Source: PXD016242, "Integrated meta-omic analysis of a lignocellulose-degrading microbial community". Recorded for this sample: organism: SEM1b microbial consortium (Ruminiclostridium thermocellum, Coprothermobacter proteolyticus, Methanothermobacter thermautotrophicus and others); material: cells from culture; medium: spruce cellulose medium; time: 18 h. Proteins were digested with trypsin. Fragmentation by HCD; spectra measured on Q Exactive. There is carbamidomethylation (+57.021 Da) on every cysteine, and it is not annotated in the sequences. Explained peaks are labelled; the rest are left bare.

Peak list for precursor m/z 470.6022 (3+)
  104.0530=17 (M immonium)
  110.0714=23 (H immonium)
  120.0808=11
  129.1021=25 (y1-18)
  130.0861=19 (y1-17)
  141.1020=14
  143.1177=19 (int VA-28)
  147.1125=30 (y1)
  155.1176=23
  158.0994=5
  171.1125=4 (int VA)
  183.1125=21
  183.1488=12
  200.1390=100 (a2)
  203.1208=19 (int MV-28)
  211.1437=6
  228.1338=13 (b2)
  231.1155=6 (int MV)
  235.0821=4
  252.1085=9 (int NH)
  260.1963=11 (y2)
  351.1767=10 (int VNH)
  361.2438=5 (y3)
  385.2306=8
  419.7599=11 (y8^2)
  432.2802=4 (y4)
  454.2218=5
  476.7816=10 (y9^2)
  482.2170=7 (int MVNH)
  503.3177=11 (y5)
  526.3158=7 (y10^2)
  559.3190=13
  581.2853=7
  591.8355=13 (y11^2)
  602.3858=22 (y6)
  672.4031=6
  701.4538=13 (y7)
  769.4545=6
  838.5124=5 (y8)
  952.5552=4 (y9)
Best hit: NIMVNHVVAATLK (confidence 0.99)
Elemental formula: C62H108N18O17S; Explained intensity: 74%; Backbone bonds with an ion: 11 of 12; Source protein: Methyl-coenzyme M reductase I subunit beta (mcrB, O27236); Precursor neutral mass: 1408.785 Da; Order taken from the database: N1-I2